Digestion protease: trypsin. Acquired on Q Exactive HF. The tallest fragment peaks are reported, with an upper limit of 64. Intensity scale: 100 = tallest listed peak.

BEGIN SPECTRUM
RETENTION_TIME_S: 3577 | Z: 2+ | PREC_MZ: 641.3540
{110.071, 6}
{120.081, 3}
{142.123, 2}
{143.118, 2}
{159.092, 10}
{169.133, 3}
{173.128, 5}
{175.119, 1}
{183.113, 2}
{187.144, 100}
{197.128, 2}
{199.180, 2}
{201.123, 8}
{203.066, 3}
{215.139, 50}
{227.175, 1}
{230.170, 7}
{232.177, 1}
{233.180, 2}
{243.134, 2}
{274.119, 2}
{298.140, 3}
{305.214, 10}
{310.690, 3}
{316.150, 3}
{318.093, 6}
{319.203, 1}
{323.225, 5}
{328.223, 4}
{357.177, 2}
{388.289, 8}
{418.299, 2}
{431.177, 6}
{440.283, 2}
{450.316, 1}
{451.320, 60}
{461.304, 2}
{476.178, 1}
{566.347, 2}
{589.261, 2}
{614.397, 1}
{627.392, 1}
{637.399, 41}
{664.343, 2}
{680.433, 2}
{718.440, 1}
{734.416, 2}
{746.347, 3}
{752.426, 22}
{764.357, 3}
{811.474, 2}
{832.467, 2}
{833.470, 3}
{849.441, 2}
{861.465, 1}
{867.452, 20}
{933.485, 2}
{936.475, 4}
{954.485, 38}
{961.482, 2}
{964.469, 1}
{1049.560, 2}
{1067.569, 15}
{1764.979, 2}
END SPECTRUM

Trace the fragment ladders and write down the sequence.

The precursor ion at m/z 641.3540 carries charge 2+, so its neutral mass is 1280.693 Da.

We read the y series from the C-terminus, starting from water plus a proton (19.018):
y1 451.320: +432.302 = K(+304.21)
y2 637.399: +186.079 = W
y3 752.426: +115.027 = D
y4 867.452: +115.026 = D
y5 954.485: +87.033 = S
y6 1067.569: +113.084 = L/I
Remaining mass between the last y ion and MH+: 214.13 = a gap, perhaps L/I + T

Series: b; read from: N-terminus; start: a proton (1.007):
b2 215.139: +214.132 = a gap, perhaps L/I + T
b3 328.223: +113.084 = L/I

Result: <gap 214.132>LSDDWK(+304.21), incomplete where a mass is shown. L stands for leucine or isoleucine, which have the same mass.

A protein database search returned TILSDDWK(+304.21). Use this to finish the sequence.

- TI: calculated 214.132, observed 214.132
Its calculated mass is 1280.694 Da, and the precursor gives 1280.693.

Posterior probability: 99%
Matched peaks:
ion	m/z
a2	187.144
y1	451.320
b2	215.139
y2	637.399
y5	954.485
y3	752.426
y4	867.452
y6	1067.569
tag ion	305.214
Imm-W	159.092
LS internal	201.123
LSDD internal	431.177
SDD internal	318.093
LS-CO internal	173.128
y5-H2O	936.475
b3	328.223
LSD-H2O internal	298.140
SD internal	203.066
LSD internal	316.150
y6-H2O	1049.560
IL-CO internal	199.180
b2-H2O	197.128
y3-H2O	734.416
LS-H2O internal	183.113
y4-H2O	849.441
IL internal	227.175